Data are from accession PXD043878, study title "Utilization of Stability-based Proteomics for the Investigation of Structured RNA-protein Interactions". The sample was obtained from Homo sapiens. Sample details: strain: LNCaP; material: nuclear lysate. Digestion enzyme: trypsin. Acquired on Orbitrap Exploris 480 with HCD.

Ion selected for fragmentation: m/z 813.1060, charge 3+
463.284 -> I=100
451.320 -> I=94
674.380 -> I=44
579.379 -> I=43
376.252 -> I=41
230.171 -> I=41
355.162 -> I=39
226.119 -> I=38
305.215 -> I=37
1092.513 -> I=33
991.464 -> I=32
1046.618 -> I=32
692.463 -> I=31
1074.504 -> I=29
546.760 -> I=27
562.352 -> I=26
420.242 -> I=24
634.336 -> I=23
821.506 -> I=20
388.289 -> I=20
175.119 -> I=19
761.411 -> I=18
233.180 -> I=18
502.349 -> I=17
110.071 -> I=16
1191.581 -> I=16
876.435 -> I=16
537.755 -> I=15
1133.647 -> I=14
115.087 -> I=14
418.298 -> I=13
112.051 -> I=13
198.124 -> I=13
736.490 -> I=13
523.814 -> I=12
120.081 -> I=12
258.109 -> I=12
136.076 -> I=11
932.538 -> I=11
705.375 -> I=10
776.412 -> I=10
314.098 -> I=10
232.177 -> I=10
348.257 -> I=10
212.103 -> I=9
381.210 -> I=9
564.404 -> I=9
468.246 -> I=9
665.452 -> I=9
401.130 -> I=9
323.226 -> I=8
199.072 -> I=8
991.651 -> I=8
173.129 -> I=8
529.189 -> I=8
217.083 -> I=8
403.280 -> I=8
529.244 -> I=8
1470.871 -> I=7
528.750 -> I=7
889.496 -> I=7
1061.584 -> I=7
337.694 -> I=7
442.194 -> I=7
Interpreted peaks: 198.124 (int. PQ-CO) | 199.072 (int. DT-H2O) | 212.103 (int. PN) | 217.083 (int. DT) | 226.119 (int. PQ) | 258.109 (int. QE) | 305.215 (intact tag) | 348.257 (a1) | 355.162 (int. PQE) | 376.252 (b1) | 442.194 (int. SPQE) | 451.320 (y1) | 463.284 (b2) | 468.246 (int. PQEL) | 523.814 (y6^2+) | 529.189 (int. PNSDD) | 562.352 (y2-NH3) | 579.379 (y2) | 674.380 (b4) | 692.463 (y3) | 761.411 (b5) | 821.506 (y4) | 876.435 (b6) | 932.538 (y5-NH3) | 991.464 (b7) | 1046.618 (y6) | 1074.504 (b8-H2O) | 1092.513 (b8) | 1133.647 (y7) | 1191.581 (b9)
ID: (tmtpro)-ASPNSDDTVLSPQELQK(tmtpro), 0.99
Mods: a TMTpro tag on the N-terminus and a TMTpro tag on K17 | Molecular formula: C92[13C]14H175N23[15N]4O37 | Explained intensity: 64% | Bond coverage: 14 of 16 | Neutral mass: 2436.296 Da | Residues whose order the peaks leave open: P3-N4, P12-Q13